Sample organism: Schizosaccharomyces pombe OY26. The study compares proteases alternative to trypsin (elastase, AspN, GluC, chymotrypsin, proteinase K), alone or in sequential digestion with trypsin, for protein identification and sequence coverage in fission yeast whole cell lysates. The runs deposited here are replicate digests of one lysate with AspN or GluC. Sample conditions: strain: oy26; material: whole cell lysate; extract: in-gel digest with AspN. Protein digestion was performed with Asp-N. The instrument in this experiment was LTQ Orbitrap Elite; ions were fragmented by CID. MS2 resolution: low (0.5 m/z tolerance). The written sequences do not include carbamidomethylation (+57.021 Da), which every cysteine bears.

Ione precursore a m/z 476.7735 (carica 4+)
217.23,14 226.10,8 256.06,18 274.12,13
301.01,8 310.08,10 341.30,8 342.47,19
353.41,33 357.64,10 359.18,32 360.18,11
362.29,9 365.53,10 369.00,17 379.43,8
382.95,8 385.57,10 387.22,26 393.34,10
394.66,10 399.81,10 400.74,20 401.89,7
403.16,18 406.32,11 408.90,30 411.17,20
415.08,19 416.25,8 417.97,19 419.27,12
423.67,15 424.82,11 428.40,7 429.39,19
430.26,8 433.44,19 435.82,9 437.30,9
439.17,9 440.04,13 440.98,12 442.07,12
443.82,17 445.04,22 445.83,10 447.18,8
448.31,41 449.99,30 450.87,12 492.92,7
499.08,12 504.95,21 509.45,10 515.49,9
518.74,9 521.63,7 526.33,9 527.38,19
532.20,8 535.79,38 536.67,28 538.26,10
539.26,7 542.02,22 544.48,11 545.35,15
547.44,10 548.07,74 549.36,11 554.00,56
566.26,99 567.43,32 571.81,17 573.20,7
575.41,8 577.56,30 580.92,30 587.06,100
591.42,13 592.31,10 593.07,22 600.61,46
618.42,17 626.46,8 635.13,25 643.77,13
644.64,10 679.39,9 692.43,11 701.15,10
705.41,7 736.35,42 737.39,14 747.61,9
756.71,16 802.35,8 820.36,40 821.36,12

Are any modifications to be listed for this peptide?
The answer is no.

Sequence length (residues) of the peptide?
Peptide length = 16 residues.

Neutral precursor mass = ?
1903.065 Da, the result of (m/z minus 1.00728) times 4.

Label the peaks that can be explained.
{"y3 +FVK": 393.34, "y5 +PK": 618.42, "y6 +S": 705.41, "y6(2+)": 353.41, "b3 +DRR": 428.40, "b9(2+)": 535.79, "b10(2+) +E": 600.61, "b12(2+) +SP": 692.43, "b13(2+) +K": 756.71, "b14(3+) +F": 554.00, "b15(3+) +V": 587.06}

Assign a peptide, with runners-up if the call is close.
DRRSGKKIEESPKFVK (0.99)

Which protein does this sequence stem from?
Elongation factor 1-alpha-A (tef101, P0CT53), residues 378 to 393 (shared; other genes: 1).